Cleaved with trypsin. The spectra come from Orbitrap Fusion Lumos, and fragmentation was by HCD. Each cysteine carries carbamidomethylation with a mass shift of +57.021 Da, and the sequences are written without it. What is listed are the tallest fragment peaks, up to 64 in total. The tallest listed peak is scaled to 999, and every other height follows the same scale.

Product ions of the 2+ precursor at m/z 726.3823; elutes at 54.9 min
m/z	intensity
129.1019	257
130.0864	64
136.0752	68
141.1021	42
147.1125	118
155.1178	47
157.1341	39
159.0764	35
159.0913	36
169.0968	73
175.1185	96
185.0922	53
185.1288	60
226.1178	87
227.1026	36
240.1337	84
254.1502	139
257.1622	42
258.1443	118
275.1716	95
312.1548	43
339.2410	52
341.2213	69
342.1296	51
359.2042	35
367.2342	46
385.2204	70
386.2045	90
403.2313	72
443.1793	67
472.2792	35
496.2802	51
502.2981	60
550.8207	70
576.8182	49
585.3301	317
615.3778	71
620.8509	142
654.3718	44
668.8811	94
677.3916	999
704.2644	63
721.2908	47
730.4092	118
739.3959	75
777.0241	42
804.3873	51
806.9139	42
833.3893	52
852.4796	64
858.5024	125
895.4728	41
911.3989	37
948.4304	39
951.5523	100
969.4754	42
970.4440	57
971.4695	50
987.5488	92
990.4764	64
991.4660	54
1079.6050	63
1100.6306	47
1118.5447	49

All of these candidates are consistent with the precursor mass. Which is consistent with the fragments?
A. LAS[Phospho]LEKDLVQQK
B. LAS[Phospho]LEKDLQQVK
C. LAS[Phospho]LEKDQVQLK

LAS[Phospho]LEKDLVQQK, candidate A. Counting the matched b and y ions gives 11 for A, 9 for B and 8 for C.

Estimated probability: 0.99
Annotation:
147.1125,y1
275.1716,y2
403.2313,y3
502.2981,y4
615.3778,y5
730.4092,y6
858.5024,y7
987.5488,y8
1100.6306,y9
550.8207,y9^2
185.1288,b2
129.1019,y1-18
130.0864,y1-17
257.1622,y2-18
258.1443,y2-17
385.2204,y3-18
386.2045,y3-17
585.3301,y10-98^2
620.8509,y11-98^2
254.1502,b3-98
367.2342,b4-98
496.2802,b5-98
739.3959,b7-98
852.4796,b8-98
951.5523,b9-98
1079.6050,b10-98
157.1341,a2
677.3916,precursor-98^2